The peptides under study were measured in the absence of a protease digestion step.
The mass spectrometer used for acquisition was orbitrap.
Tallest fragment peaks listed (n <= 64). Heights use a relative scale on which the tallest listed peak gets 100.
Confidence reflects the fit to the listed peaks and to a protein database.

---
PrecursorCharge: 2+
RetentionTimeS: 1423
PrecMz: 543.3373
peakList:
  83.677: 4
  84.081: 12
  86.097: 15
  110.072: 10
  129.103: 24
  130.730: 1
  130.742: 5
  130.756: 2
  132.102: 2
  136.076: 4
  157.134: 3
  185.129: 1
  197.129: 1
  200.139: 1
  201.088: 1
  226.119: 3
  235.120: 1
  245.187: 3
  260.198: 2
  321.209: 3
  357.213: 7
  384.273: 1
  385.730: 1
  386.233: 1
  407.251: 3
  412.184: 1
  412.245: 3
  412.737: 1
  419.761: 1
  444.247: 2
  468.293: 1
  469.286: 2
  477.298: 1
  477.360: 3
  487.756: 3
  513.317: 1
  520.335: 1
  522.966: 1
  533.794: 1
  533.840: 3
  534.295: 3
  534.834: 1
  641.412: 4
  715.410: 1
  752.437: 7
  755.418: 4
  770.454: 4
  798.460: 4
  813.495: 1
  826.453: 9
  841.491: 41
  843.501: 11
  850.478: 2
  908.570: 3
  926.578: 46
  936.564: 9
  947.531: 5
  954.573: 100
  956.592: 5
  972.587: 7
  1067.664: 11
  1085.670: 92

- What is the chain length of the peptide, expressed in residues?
  Its length is 9 residues.

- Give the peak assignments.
  132.10 → y1
245.19 → y2
384.27 → b3
513.32 → b4
641.41 → b5
321.21 → b5^2
770.45 → b6
385.73 → b6^2
841.49 → b7
954.57 → b8
752.44 → b6-18
412.25 → b7-18^2
412.74 → b7-17^2
936.56 → b8-18
813.50 → a7
926.58 → a8
1085.67 → precursor
357.21 → int(VKE)
84.08 → imm K-17
86.10 → imm L/I

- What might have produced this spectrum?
  RVKEKEAIL
ID confidence: 99%

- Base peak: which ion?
  m/z 954.573 is assigned as b8, that is, the first 8 residues (RVKEKEAI), charge 1+.

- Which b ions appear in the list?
  b3, b4, b5, b6, b7 and b8.

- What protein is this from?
  Septin-10 (SEPTIN10, Q9P0V9), residues 373 to 381.